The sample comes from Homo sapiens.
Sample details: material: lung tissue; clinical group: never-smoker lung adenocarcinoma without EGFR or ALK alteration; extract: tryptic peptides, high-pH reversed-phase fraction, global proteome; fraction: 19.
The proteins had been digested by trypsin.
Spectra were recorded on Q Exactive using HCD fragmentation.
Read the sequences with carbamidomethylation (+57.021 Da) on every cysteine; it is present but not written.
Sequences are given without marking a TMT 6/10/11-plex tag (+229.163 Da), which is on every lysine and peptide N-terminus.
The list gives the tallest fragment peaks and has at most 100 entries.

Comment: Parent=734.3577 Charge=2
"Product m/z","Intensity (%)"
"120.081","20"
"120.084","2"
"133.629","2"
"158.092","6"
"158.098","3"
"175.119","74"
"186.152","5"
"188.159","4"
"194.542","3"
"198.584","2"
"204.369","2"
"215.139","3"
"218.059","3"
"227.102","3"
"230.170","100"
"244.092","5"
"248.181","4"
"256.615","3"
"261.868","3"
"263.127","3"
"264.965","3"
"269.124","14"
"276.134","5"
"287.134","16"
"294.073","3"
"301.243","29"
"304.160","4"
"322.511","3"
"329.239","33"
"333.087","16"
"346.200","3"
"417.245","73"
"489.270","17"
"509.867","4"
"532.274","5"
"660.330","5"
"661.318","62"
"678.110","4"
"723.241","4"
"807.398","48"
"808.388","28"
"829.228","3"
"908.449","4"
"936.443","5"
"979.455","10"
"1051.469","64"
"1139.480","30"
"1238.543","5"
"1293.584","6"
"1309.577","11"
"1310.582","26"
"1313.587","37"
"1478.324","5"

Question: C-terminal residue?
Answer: Arginine, i.e. R.

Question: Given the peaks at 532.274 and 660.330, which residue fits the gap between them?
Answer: Here the gap is 128.056, a match for glutamine (Q) with its residue mass of 128.059.

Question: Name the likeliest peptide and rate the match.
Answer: VCGDFQDIER
Confidence: near certain, 99%

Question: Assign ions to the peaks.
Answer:
imm. F: 120.081
y1-NH3: 158.092
y1: 175.119
int CG: 218.059
cleaved tag: 230.170
int QD: 244.092
int FQ: 276.134
y2-NH3: 287.134
a1: 301.243
y2: 304.160
b1: 329.239
int CGD: 333.087
y3: 417.245
b2: 489.270
y4: 532.274
y5: 660.330
b4: 661.318
y6: 807.398
b5: 808.388
a6: 908.449
b6: 936.443
y8: 979.455
b7: 1051.469
y9: 1139.480

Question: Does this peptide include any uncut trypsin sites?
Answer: No site was missed.

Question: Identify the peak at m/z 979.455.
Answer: The peak at m/z 979.455 is the ion y8, which here means the last 8 residues (GDFQDIER), charge 1+.

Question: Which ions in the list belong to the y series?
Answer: y1, y2, y3, y4, y5, y6, y8 and y9.

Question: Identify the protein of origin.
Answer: E3 ubiquitin-protein ligase DTX3L (DTX3L, Q8TDB6), residues 174 to 183.